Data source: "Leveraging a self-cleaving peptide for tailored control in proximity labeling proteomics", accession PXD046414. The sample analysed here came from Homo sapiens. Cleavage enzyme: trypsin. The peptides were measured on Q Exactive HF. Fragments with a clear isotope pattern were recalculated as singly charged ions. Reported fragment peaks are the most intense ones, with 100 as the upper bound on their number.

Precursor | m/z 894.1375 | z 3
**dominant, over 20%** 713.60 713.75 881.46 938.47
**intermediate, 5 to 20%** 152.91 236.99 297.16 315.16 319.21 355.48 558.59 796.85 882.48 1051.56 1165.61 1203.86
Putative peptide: AGSVVADVVFVIEGTANLGPYFEGLR
Estimated confidence: 60%
Precursor neutral mass: 2679.391 Da
Peak annotations:
b4-H2O+ 297.16
b4+ 315.16
y7+ 881.46
y8+ 938.47
y9+ 1051.56
y10+ 1165.61